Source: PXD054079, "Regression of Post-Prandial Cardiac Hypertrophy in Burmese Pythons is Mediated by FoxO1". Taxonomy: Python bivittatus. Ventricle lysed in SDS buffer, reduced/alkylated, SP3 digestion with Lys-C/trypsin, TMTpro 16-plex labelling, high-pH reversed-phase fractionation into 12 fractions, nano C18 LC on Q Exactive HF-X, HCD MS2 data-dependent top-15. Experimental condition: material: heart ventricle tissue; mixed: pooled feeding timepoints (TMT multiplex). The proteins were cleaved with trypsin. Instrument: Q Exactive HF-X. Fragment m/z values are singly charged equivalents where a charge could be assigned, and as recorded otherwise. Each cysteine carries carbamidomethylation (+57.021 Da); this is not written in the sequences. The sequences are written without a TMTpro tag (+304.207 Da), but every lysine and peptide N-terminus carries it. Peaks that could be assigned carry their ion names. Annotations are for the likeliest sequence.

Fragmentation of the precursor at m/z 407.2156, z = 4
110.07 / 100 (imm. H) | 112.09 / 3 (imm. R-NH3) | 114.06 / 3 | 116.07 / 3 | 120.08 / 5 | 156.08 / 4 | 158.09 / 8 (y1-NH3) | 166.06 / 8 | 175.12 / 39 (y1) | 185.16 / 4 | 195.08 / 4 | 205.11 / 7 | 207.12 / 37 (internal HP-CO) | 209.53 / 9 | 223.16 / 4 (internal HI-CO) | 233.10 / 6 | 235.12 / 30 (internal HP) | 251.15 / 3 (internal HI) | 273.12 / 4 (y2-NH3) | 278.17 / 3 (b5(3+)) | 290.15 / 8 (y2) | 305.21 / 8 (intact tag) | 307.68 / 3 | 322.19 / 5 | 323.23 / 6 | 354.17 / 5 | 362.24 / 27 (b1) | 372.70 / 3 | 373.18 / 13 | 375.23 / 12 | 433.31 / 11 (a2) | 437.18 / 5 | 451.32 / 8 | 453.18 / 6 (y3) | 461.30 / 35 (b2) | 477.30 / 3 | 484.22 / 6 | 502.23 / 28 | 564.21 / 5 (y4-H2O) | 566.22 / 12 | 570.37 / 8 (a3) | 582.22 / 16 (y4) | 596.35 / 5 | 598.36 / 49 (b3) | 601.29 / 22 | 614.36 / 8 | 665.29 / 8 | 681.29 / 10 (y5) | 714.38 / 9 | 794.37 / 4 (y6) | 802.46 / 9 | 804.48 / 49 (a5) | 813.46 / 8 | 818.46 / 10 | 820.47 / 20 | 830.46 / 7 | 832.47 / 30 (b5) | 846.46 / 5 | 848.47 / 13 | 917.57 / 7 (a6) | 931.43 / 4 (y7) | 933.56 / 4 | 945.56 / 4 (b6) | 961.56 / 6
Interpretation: GVHPHIVEM[Dioxidation]DR
Match probability: 0.90
Mods: dioxidation on M9; Chemical formula: C63[13C]7H113N19[15N]2O21S; Monoisotopic mass: 1624.8316 Da; Precursor mass error: +1.0 ppm; Bonds covered: 10 of 10; Precursor neutral mass: 1624.833 Da; Order not shown by the fragments: none